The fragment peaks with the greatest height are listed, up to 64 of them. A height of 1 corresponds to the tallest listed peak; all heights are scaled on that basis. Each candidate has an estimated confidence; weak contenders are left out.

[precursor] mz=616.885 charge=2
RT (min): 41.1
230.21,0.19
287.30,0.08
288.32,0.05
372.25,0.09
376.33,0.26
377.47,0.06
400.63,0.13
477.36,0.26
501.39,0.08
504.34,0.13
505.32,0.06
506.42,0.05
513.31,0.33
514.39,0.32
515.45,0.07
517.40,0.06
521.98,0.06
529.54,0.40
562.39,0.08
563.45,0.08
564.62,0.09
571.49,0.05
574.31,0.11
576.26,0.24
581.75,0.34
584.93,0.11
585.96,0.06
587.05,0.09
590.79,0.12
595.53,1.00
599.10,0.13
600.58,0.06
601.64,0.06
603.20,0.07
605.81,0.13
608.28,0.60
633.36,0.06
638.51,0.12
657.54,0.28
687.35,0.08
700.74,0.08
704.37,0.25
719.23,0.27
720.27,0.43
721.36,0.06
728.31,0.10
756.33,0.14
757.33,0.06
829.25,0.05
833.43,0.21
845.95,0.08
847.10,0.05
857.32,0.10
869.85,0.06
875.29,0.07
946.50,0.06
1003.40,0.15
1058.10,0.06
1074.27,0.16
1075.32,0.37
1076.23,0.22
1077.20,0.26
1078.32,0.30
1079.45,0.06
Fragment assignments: y1 +K[TMT6plex] 376.33, y2 +T 477.36, y3 +V 576.26, y4 +Q 704.37, y5 +E 833.43, y6 +L 946.50, b1 +[TMT6plex]-G 287.30, b3 +LE 529.54, b4 +Q 657.54, b5 +V 756.33, b6 +T 857.32, a2 372.25, a3 501.39, parent-H2O++ 608.28, y1 iso1 377.47, b5 iso1 757.33
Candidates:
* [TMT6plex]-GLEQVTK[TMT6plex] (very strong)
Modified residues: a TMT 6/10/11-plex tag on the N-terminus and a TMT 6/10/11-plex tag on K7
Molecular formula: C49[13C]8H99N11[15N]2O16
Intensity explained: 31%
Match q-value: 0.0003
Protein match: Probable E3 ubiquitin-protein ligase HECTD4 (HECTD4, Q9Y4D8)
Neutral mass: 1231.755 Da
Order not shown by the fragments: none

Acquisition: Sample source (organism): Homo sapiens. The sample: run type: fraction series; material: hiPSC-derived pancreatic endocrine cells and adult pancreatic islets (mixed in TMT pool); extract: basic pH reversed-phase peptide fraction. The protease used was trypsin. Fragmentation by CID; spectra measured on Orbitrap Fusion. Low-resolution MS/MS; allow 0.5 m/z on fragment masses.